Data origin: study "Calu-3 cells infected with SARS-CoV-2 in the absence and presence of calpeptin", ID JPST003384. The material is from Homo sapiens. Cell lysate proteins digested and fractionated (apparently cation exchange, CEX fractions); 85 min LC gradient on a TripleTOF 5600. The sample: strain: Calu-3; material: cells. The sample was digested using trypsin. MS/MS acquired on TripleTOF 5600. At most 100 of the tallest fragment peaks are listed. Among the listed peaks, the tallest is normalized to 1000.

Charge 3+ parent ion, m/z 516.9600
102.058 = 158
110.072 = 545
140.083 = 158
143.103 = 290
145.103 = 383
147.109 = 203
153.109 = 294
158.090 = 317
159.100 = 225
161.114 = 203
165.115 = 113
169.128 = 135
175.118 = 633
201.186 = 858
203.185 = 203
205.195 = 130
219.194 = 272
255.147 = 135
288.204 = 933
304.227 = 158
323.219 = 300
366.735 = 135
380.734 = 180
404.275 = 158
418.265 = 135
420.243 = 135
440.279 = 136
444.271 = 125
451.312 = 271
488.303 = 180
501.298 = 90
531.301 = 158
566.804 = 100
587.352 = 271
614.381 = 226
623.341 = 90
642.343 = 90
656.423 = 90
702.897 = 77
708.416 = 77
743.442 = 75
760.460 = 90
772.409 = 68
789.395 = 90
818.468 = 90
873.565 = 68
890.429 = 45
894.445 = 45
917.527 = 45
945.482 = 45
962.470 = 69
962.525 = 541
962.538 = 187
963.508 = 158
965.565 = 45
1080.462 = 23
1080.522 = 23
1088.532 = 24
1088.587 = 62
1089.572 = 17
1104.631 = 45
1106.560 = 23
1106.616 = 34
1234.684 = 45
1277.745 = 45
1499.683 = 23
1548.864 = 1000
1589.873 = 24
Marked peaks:
ion	m/z
y_1-17	158.090
y_1	175.118
y_2	288.204
b_4^2	380.734
b_7^2	531.301
y_5	587.352
b_3-17	614.381
b_4-17	743.442
b_4	760.460
y_7	789.395
b_6-17	945.482
b_6	962.525
parent	1548.864
Best match: (itraq8)-RGLESDVAELR
Confidence: 95%
Modifications: an iTRAQ 8-plex tag on the N-terminus
Calculated monoisotopic mass: 1547.8574 Da
Error: +0.5 ppm
Explained intensity: 37%
Protein match: Lamin-B2 (LMNB2, Q03252)
Protein positions: 171-181